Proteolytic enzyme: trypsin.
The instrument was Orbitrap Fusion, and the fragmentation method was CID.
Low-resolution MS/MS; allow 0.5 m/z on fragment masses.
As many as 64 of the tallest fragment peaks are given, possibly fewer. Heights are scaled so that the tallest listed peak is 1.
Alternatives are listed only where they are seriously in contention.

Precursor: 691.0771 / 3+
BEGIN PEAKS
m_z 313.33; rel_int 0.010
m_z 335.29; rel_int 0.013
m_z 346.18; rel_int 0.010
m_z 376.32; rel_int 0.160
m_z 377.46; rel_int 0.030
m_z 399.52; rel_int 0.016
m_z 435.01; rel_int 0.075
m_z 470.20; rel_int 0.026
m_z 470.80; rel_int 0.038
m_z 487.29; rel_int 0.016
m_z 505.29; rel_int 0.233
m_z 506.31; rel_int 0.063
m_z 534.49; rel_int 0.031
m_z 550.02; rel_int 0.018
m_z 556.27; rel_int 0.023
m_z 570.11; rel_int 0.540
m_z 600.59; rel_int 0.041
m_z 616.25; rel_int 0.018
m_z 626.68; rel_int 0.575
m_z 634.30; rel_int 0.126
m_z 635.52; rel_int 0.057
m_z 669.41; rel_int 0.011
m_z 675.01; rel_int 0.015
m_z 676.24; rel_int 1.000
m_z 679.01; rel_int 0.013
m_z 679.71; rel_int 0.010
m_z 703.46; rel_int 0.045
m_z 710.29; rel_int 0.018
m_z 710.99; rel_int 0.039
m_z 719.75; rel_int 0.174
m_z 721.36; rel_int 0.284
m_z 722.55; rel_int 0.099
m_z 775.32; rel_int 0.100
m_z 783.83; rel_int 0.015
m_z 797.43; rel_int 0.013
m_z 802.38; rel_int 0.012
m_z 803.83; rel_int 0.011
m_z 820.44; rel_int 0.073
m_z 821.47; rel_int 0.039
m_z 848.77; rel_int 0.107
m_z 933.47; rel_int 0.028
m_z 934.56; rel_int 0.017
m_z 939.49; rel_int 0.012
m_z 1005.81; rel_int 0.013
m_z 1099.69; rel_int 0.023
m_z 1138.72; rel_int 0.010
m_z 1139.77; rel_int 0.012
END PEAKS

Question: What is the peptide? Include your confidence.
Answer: (tmt)-LAAALQAAQALVSEEK(tmt)
Certainty: 0.99
Competing matches: none in contention

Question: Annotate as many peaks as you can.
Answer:
y1	376.32
y1 iso1	377.46
b8²⁺	470.20
y2	505.29
y2 iso1	506.31
b9²⁺	534.49
b4	556.27
b10²⁺	570.11
b11²⁺	626.68
y3	634.30
b12²⁺	676.24
y4-H2O	703.46
b13²⁺	719.75
y4	721.36
y4 iso1	722.55
b14-H2O²⁺ or b14-NH3²⁺	775.32
y5	820.44
y5 iso1	821.47
b15²⁺	848.77
y6	933.47
y6 iso1	934.56